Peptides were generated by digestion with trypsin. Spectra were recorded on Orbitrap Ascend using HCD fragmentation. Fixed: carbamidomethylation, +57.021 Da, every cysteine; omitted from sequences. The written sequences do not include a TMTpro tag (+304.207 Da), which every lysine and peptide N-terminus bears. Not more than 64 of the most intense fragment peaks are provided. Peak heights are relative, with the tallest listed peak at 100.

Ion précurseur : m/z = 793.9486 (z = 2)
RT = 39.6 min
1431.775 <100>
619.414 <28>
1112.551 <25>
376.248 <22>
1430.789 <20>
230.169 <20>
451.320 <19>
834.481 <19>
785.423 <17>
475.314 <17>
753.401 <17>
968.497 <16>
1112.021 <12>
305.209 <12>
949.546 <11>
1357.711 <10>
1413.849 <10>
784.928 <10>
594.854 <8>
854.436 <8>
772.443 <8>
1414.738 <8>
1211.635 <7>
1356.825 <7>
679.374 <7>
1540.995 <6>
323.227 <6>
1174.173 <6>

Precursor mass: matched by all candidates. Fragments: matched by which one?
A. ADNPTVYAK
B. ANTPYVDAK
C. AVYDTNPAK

C, namely AVYDTNPAK. Matched b and y ion counts: 2 for A, 2 for B and 7 for C.

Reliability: very high, 99%
Fragment ions: 619.414: y3; 376.248: b1; 451.320: y1; 475.314: b2; 753.401: b4; 968.497: b6; 949.546: y6